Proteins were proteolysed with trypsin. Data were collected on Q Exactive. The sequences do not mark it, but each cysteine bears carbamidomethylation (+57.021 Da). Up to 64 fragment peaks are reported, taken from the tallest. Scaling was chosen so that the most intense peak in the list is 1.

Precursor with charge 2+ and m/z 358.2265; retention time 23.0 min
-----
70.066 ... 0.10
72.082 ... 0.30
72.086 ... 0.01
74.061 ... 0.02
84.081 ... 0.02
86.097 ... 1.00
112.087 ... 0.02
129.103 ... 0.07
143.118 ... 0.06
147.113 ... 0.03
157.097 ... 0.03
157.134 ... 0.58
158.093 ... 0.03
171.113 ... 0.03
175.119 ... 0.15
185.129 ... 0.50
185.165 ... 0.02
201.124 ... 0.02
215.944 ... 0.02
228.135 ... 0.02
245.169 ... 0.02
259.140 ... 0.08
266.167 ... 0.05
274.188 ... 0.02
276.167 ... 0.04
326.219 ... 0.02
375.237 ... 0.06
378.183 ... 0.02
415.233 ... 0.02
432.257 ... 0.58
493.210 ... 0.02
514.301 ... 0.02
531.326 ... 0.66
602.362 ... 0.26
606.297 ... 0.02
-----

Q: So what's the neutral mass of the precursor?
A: The calculation (m/z − 1.00728) × 2 returns 714.438 Da.

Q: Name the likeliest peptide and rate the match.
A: LAVGVTR [0.99]

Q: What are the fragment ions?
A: [(72.082, "imm(V)"), (74.061, "imm(T)"), (86.097, "imm(L/I)"), (112.087, "imm(R-NH3)"), (129.103, "int VG-CO"), (143.118, "int AV-CO"), (157.097, "int VG"), (157.134, "a2"), (158.093, "y1-NH3"), (171.113, "int AV"), (175.119, "y1"), (185.129, "b2"), (201.124, "int VT"), (228.135, "int AVG"), (259.140, "y2-NH3"), (266.167, "y5^2"), (276.167, "y2"), (375.237, "y3"), (415.233, "y4-NH3"), (432.257, "y4"), (514.301, "y5-NH3"), (531.326, "y5"), (602.362, "y6")]

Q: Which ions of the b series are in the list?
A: b2.